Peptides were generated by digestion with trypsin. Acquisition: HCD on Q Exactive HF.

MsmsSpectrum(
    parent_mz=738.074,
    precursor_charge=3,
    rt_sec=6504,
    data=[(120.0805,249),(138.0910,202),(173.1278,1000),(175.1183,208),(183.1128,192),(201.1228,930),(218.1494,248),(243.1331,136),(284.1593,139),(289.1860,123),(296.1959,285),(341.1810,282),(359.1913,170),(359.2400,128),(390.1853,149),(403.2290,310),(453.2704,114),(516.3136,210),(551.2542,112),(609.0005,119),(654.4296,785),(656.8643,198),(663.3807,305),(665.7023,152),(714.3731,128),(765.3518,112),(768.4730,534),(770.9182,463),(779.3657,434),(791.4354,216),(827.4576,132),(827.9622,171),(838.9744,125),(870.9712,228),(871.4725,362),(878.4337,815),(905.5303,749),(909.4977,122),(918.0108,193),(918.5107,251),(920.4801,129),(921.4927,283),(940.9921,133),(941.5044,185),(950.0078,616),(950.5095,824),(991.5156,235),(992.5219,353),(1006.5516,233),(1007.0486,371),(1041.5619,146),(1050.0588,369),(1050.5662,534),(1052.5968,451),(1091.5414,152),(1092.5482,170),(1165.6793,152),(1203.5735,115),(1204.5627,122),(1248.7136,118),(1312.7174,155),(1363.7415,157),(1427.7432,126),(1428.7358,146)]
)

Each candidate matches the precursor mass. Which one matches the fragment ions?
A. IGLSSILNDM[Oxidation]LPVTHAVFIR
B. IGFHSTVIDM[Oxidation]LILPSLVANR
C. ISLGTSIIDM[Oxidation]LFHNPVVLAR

It's C: ISLGTSIIDM[Oxidation]LFHNPVVLAR.

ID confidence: very strong
Matched peaks: {"173.13": "a(2)", "201.12": "b(2)", "950.51": "y(17)^2 isotope", "654.43": "y(6)", "905.53": "y(8)", "950.01": "y(17)^2", "768.47": "y(7)", "1050.57": "y(19)^2 isotope", "770.92": "y(13)^2", "1052.60": "y(9)", "1007.05": "y(18)^2 isotope", "1050.06": "y(19)^2", "871.47": "y(15)^2 isotope", "296.20": "b(3)-H2O", "921.49": "y(16)^2", "918.51": "y(17)-CH4SO^2 isotope", "120.08": "imm F", "1006.55": "y(18)^2", "870.97": "y(15)^2", "175.12": "y(1)", "656.86": "y(11)^2", "918.01": "y(17)-CH4SO^2", "183.11": "b(2)-H2O", "941.50": "y(17)-NH3^2", "827.96": "y(14)^2 isotope", "359.19": "internal-SLGT", "1363.74": "y(12)-CH4SO", "1312.72": "y(11)", "1165.68": "y(10)", "1428.74": "y(12) isotope", "1041.56": "y(19)-NH3^2", "827.46": "y(14)^2", "359.24": "y(3)", "714.37": "y(12)^2", "1427.74": "y(12)", "838.97": "y(15)-CH4SO^2", "1248.71": "y(11)-CH4SO", "453.27": "y(8)^2"}
Probable second peptide in the scan: LGEHNIDVLEGNEQFINAAK (3+), giving y(2) 218.15, y(3) 289.19, y(4) 403.23, y(5) 516.31, b(5) 551.25, y(6) 663.38, b(7) 779.37, y(7) 791.44, b(8) 878.43, y(8) 920.48, b(9) 991.52, y(10) 1091.54